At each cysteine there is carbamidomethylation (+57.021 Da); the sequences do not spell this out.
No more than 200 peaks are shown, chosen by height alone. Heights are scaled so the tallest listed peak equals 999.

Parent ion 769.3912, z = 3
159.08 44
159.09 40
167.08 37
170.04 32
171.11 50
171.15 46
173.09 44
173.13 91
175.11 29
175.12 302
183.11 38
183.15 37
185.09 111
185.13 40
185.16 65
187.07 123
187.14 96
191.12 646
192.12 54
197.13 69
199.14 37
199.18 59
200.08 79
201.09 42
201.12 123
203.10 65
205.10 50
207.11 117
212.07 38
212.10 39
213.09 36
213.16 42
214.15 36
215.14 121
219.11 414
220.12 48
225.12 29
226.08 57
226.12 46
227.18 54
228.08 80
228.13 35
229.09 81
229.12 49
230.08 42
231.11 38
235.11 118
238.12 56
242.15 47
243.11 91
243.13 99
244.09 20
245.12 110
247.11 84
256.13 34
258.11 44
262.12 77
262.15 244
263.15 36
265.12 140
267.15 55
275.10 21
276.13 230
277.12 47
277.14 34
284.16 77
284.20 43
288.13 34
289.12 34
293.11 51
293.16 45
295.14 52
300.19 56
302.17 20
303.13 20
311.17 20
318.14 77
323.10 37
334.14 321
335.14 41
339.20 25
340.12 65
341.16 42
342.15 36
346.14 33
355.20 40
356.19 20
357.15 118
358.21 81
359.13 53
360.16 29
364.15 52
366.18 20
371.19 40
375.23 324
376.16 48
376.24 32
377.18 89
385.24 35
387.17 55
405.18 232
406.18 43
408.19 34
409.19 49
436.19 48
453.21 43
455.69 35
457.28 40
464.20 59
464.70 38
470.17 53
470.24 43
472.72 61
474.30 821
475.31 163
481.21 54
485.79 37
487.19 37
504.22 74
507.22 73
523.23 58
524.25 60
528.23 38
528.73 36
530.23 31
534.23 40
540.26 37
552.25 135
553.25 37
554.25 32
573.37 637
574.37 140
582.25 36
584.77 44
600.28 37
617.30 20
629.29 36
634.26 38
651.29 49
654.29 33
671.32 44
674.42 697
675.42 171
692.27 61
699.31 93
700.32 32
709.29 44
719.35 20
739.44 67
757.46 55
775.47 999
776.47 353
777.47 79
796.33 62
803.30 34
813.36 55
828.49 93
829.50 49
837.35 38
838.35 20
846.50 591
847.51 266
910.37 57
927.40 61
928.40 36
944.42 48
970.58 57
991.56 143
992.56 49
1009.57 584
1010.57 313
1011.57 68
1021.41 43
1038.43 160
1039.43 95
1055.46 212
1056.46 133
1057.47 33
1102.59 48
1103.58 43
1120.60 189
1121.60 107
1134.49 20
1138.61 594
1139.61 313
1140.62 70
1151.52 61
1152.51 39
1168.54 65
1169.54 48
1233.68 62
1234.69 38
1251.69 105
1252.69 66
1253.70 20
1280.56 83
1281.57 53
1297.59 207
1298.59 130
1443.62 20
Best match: AFGEFFNNQIEYATTVVLSR - almost certain, 99%
Modified residues: none | Precursor mass error: +6.0 ppm | Matched intensity: 82% | Bond coverage: 18 of 19
Identified fragments:
175.12: y1
262.15: y2
375.23: y3
474.30: y4
573.37: y5
674.42: y6
775.47: y7
846.50: y8
1009.57: y9
1138.61: y10
1251.69: y11
219.11: b2
276.13: b3
405.18: b4
552.25: b5
699.31: b6
813.36: b7
927.40: b8
1055.46: b9
1168.54: b10
1297.59: b11
245.12: y2-NH3
358.21: y3-NH3
457.28: y4-NH3
757.46: y7-H2O
828.49: y8-H2O
991.56: y9-H2O
1120.60: y10-H2O
1233.68: y11-H2O
387.17: b4-H2O
534.23: b5-H2O
796.33: b7-NH3
910.37: b8-NH3
1038.43: b9-NH3
1151.52: b10-NH3
1280.56: b11-NH3
1443.62: b12-NH3
191.12: a2
377.18: a4
524.25: a5
671.32: a6
159.08: internal GE-CO
171.15: internal VV-CO
173.09: internal AT
173.13: internal TV-CO
175.11: internal TT-CO
183.11: internal TV-H2O
185.09: internal TT-H2O
185.16: internal VL-CO
187.07: internal GE
199.14: internal VV
201.12: internal TV
203.10: internal TT
205.10: internal FG
207.11: internal YA-CO
213.16: internal VL
214.15: internal QI-CO
215.14: internal IE-CO
225.12: internal IE-H2O
229.09: internal NN
235.11: internal YA
242.15: internal QI
243.11: internal NQ
243.13: internal IE
262.12: internal FN
265.12: internal EY-CO
267.15: internal FF-CO
275.10: internal EY-H2O
277.12: internal EF
284.16: internal TTV-H2O
293.11: internal EY
295.14: internal FF
300.19: internal TVV
302.17: internal TTV
334.14: internal FGE
346.14: internal EYA-H2O
356.19: internal NQI
357.15: internal NNQ
364.15: internal EYA
371.19: internal QIE
376.16: internal FNN
409.19: internal FFN
470.24: internal NNQI
481.21: internal FGEF
504.22: internal FNNQ
523.23: internal FFNN
192.12: a2 iso1
220.12: b2 iso1
263.15: y2 iso1
277.14: b3 iso1
335.14: internal FGE iso1
376.24: y3 iso1
406.18: b4 iso1
475.31: y4 iso1
553.25: b5 iso1
574.37: y5 iso1
675.42: y6 iso1
700.32: b6 iso1
776.47: y7 iso1
777.47: y7 iso2
829.50: y8-H2O iso1
847.51: y8 iso1
928.40: b8 iso1
992.56: y9-H2O iso1
1010.57: y9 iso1
1011.57: y9 iso2
1039.43: b9-NH3 iso1
1056.46: b9 iso1
1057.47: b9 iso2
1121.60: y10-H2O iso1
1139.61: y10 iso1
1140.62: y10 iso2
1152.51: b10-NH3 iso1
1169.54: b10 iso1
1234.69: y11-H2O iso1
1252.69: y11 iso1
1253.70: y11 iso2
1281.57: b11-NH3 iso1
1298.59: b11 iso1

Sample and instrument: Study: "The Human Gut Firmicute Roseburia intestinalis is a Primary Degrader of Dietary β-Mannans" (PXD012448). This sample is of Roseburia intestinalis L1-82 origin. Sample details: strain: L1-82; genome: PRJNA30005; medium: YCFA with 0.5% glucose; time: mid-exponential phase. Cleaved with trypsin. Tandem mass spectra were obtained on Q Exactive by means of HCD fragmentation.